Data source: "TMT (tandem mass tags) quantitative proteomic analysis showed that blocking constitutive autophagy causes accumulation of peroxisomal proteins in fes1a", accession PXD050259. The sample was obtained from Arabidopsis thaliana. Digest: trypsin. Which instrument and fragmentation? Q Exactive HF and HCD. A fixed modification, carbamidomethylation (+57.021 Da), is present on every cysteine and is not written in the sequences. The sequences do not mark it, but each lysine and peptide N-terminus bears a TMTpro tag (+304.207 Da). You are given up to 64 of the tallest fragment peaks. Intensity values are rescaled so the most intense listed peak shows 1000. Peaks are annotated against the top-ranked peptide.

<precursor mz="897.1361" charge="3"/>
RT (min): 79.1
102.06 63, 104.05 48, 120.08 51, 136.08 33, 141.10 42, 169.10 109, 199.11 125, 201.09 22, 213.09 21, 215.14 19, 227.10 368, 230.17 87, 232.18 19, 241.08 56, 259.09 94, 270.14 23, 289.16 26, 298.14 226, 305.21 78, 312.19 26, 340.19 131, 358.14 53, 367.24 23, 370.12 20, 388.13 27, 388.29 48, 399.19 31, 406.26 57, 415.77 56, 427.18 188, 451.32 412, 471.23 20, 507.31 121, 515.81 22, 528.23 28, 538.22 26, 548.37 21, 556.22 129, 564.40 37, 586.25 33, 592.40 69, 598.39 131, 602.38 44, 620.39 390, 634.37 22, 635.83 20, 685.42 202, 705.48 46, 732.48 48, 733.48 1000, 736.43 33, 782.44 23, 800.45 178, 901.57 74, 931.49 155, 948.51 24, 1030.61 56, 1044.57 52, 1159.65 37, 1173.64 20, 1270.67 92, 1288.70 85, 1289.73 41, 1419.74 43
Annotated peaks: E immonium 102.06; M immonium 104.05; F immonium 120.08; int. PA-CO 141.10; int. PA 169.10; int. PE-CO 199.11; int. AE 201.09; int. TI 215.14; int. PE 227.10; int. EE-H2O 241.08; int. EE 259.09; int. PAE 298.14; intact tag 305.21; int. PEI 340.19; int. EMP 358.14; int. EEE-H2O 370.12; int. EEE 388.13; b1 406.26; int. PAEE 427.18; y1 451.32; int. MPEI 471.23; b2 507.31; int. PAEEE 556.22; int. PEIMD 586.25; a3 592.40; y2 598.39; b3-H2O 602.38; b3 620.39; y8^2 635.83; y3 685.42; a4 705.48; b4 733.48; y4-H2O 782.44; y4 800.45; b6 901.57; y5 931.49; b7 1030.61; y6 1044.57; b8 1159.65; y8 1270.67; b9 1288.70; b10 1419.74
Possible peptides: {"TTILPAEEEMPEIMDSFK": "99%"}
Modified residues: only the fixed ones
Theoretical neutral mass: 2688.3887 Da